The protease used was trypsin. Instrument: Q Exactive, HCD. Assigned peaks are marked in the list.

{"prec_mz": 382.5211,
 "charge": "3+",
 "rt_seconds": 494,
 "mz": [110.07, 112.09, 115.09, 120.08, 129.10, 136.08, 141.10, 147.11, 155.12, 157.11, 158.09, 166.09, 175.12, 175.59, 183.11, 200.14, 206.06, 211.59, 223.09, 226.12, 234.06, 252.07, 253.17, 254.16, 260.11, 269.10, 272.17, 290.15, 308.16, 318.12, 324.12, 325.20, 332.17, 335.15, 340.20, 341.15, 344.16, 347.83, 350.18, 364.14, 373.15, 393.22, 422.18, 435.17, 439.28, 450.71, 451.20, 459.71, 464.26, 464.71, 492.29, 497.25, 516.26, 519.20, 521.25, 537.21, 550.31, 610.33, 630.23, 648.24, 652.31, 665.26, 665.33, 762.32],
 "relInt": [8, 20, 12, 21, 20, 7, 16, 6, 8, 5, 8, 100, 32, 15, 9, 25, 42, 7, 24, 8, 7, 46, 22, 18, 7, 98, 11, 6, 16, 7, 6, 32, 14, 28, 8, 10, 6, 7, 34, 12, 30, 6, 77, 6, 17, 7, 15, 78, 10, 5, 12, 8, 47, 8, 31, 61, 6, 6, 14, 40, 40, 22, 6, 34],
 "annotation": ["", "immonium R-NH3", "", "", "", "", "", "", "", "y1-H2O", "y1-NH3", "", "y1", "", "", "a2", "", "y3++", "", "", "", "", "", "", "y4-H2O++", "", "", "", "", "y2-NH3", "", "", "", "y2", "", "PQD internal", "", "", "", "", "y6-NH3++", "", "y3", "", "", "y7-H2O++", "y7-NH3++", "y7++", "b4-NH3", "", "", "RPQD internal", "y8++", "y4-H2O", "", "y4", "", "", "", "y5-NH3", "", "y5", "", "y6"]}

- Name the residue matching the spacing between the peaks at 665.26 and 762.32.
  Taking the difference yields 97.06, in agreement with proline (P), residue mass 97.05.

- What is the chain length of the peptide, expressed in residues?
  Its length is 9 residues.

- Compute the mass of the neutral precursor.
  With 1.00728 as the proton mass, (m/z − 1.00728) × 3 = 1144.541 Da.

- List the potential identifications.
  NLRPQDSC(+57.02)R [firm, 99%]

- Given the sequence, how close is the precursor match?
  The theoretical value, m/z 382.5209, yields a relative error of +0.6 ppm.

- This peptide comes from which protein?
  Obscurin (OBSCN, Q5VST9), residues 4403 to 4411.

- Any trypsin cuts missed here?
  No missed sites.